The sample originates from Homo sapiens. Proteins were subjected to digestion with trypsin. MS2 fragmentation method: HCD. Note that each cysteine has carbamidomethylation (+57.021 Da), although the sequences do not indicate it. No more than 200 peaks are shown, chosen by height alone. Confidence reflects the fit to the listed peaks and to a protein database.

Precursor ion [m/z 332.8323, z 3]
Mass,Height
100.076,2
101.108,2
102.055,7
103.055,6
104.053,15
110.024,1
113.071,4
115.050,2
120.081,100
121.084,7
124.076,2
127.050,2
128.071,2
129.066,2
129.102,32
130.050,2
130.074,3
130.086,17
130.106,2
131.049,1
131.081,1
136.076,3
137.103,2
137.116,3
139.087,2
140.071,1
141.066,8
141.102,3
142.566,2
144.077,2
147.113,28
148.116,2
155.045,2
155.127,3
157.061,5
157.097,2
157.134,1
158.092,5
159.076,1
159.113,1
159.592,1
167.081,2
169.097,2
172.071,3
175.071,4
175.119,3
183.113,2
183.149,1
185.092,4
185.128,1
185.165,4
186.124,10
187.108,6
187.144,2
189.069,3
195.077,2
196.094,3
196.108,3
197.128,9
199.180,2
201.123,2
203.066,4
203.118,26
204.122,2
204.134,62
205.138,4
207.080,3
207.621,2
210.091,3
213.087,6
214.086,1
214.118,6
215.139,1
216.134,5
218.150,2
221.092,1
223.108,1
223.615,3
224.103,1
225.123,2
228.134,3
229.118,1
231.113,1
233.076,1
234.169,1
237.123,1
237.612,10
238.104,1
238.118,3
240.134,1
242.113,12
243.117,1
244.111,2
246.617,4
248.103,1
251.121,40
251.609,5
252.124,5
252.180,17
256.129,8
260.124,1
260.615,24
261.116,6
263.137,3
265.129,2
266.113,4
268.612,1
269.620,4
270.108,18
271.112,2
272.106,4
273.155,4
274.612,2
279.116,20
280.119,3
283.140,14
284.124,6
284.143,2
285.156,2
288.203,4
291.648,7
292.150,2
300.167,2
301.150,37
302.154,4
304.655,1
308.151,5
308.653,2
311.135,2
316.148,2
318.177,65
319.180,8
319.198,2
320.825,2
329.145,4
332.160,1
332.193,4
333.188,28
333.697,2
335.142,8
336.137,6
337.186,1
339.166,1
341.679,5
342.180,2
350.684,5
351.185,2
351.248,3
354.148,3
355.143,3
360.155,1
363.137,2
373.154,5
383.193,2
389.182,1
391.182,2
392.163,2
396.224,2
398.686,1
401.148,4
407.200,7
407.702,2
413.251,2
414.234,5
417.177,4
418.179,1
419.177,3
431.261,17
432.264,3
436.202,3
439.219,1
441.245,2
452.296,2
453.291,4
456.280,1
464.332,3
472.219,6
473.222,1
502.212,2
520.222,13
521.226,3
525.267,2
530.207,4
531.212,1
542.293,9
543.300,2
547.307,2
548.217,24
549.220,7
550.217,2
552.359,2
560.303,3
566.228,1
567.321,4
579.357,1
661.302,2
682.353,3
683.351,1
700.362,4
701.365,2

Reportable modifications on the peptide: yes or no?
No, nothing to report.

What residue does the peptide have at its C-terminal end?
Lysine, i.e. K.

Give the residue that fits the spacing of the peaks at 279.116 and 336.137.
Gap 57.021: glycine (G), residue mass 57.021.

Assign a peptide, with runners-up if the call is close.
1. FMGTELNGK | very high

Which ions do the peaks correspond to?
101.108: imm. K; 102.055: imm. E; 104.053: imm. M; 120.081: imm. F; 121.084: imm. F 13C; 129.102: y1-H2O; 130.086: y1-NH3; 131.081: GT-CO internal; 141.066: GT-H2O internal; 144.077: NG-CO internal; 147.113: y1; 148.116: y1 13C; 159.076: GT internal; 159.592: y3^2+; 172.071: NG internal; 186.124: y2-H2O; 187.108: y2-NH3; 189.069: MG internal; 204.134: y2; 205.138: y2 13C; 207.621: y4-NH3^2+; 216.134: y4^2+; 228.134: LN internal; 251.121: a2; 252.124: a2 13C; 279.116: b2; 280.119: b2 13C; 285.156: LNG internal; 300.167: y3-H2O; 301.150: y3-NH3; 302.154: y3-NH3 13C; 318.177: y3; 319.180: y3 13C; 336.137: b3; 350.684: y7-H2O^2+; 351.185: y7-H2O^2+ 13C; 413.251: y4-H2O; 414.234: y4-NH3; 419.177: b4-H2O; 431.261: y4; 432.264: y4 13C; 542.293: y5-H2O; 543.300: y5-H2O 13C; 548.217: b5-H2O; 549.220: b5-H2O 13C; 560.303: y5; 566.228: b5; 661.302: b6-H2O; 700.362: y7-H2O; 701.365: y7-H2O 13C